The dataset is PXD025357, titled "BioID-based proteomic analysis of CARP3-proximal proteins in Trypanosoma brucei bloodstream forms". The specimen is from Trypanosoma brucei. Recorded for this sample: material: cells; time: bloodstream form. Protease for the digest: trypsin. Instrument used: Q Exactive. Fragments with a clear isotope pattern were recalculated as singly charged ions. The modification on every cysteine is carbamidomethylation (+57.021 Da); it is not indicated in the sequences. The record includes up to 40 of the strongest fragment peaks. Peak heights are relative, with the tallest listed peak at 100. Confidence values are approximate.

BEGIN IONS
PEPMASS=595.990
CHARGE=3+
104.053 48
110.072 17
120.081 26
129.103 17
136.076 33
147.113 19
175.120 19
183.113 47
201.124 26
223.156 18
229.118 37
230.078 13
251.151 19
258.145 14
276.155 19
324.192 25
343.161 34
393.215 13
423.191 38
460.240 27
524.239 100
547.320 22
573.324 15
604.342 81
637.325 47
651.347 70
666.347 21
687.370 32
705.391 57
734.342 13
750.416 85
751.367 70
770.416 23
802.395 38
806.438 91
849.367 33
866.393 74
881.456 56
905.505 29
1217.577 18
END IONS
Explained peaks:
104.053  imm. M
110.072  imm. H
175.120  y1
183.113  internal-VT-H2O
201.124  internal-VT
223.156  a2
229.118  internal-EV
251.151  b2
547.320  y5
604.342  y6
651.347  b6
705.391  y7
750.416  b7
806.438  y8
881.456  b8
905.505  y9
Proposed sequence: HITGLEVMVTTGGTTLR
Match confidence: high, 99%
Modified residues: none
Calculated mass: 1784.9455 Da
Explained intensity: 49%
Protein: Probable eukaryotic initiation factor 4A (Tb10.70.3290, Q38BK1)